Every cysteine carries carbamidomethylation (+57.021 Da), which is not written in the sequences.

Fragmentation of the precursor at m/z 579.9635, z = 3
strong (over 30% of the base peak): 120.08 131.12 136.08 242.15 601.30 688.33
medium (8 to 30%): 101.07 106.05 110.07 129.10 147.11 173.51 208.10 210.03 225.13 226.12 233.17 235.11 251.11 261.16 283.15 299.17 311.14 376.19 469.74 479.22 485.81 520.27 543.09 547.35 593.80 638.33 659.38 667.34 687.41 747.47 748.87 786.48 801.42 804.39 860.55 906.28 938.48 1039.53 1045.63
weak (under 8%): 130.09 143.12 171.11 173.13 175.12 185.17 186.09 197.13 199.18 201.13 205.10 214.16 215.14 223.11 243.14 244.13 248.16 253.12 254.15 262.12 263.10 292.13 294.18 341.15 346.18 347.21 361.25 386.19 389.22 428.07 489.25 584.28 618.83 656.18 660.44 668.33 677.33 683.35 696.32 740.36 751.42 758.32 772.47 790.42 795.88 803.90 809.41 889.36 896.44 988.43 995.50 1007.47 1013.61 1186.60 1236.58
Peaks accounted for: 147.11 y1 +K, 261.16 y2 +N, 376.19 y3 +D, 601.30 y5 +PQ, 688.33 y6 +S, 801.42 y7 +L, 938.48 y8 +H, 469.74 y8 2+, 1039.53 y9 +T, 520.27 y9 2+, 1186.60 y10 +F, 593.80 y10 2+, 667.34 y11 2+ +F, 748.87 y12 2+ +Y, 242.15 b2 +LQ, 129.10 y1-H2O, 130.09 y1-NH3, 244.13 y2-NH3, 584.28 y5-NH3, 740.36 y12-NH3 2+, 803.90 y13-H2O 2+, 804.39 y13-NH3 2+, 225.13 b2-NH3, 214.16 a2, 173.13 LS-CO internal, 201.13 LS internal, 226.12 PQ internal, 283.15 YF-CO internal, 292.13 QY internal, 311.14 YF internal, 341.15 PQD internal, 386.19 FTH internal, 101.07 imm Q, 110.07 imm H, 120.08 imm F, 136.08 imm Y
Candidate: LQYFFTHLSPQDNK (very strong, 99%)
Chemical formula: C81H116N20O23 | Monoisotopic mass: 1736.8522 Da | Intensity explained: 53% | Order taken from the database: L1-Q2, P10-Q11

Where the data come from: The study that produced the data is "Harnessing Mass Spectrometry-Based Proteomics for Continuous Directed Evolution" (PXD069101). The specimen is from Saccharomyces cerevisiae. Experimental condition: method: nano C18 LC, Orbitrap Fusion DDA, label-free. The protease used was trypsin. Fragmentation: HCD.